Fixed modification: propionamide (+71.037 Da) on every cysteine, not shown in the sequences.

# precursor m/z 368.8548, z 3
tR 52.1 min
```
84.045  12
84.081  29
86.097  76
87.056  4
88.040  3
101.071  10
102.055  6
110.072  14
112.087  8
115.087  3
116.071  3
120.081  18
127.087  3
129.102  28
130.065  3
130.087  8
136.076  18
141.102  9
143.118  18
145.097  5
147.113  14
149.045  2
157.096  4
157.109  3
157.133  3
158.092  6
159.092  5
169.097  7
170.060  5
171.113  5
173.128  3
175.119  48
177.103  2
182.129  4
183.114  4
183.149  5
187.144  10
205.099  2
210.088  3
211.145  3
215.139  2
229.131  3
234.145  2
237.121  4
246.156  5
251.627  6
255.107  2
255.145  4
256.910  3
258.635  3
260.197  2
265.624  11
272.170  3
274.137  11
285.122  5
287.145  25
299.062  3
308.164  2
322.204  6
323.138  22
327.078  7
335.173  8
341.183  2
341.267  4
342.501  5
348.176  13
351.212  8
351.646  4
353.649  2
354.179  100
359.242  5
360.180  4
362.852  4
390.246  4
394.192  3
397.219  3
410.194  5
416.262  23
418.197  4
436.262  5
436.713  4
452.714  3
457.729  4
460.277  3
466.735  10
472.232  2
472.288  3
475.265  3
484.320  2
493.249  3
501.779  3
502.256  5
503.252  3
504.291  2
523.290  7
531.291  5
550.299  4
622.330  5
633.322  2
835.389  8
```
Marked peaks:
175.119 y(1)
246.156 y(2)
359.242 y(3)
416.262 y(4)
285.122 y(5)^2+
353.649 y(6)^2+
410.194 y(7)^2+
466.735 y(8)^2+
502.256 y(9)^2+
335.173 y(9)^3+
157.109 y(1)-18
158.092 y(1)-17
229.131 y(2)-17
457.729 y(8)-18^2+
493.249 y(9)-18^2+
145.097 a(2)
362.852 prec-18^3+
86.097 Imm-L/I
110.072 Imm-H
112.087 Imm-R-17
What it could be:
#1 TALIHDGLAR with a calcium ion in place of two protons (+37.947 Da); the site is not settled - 0.90
Protein's organism: Homo sapiens
Observed mass: 1103.543 Da

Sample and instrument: In terms of species, the sample is from Homo sapiens. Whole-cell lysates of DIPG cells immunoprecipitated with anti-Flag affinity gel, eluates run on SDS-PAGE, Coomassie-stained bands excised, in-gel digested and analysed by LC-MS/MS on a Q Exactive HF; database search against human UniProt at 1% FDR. Sample conditions: material: anti-Flag immunoprecipitate from whole-cell lysate; extract: Flag affinity pull-down, SDS-PAGE gel bands. Proteolysis was carried out with trypsin. Acquisition: HCD on Q Exactive HF.